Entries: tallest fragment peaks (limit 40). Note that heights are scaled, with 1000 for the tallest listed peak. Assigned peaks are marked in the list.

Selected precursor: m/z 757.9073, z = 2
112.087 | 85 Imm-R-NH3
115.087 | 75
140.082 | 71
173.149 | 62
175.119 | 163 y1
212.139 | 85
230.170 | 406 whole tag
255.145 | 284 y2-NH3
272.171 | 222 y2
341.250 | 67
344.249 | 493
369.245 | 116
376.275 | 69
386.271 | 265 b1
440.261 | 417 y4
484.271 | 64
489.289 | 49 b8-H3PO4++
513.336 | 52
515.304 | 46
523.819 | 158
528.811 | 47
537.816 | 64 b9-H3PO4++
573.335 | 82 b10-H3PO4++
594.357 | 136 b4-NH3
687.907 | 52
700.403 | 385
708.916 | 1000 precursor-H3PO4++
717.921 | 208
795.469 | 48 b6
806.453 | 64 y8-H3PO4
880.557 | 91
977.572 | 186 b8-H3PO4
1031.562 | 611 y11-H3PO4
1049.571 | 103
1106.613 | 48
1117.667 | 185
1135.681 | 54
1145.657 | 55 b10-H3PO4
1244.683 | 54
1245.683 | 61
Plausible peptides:
- [TMT6plex]-RPGAPSLS[Phospho]PAPR	likely
- [TMT6plex]-RPGAPS[Phospho]LSPAPR	unlikely
Protein: DDB1- and CUL4-associated factor 10 (DCAF10, Q5QP82)
Location: 56-67
Neutral mass: 1513.800 Da

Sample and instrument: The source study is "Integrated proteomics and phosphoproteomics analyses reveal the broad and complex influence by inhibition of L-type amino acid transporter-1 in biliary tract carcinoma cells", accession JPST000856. The biological source of the sample is Homo sapiens. The digest was prepared with trypsin. Instrument = Q Exactive.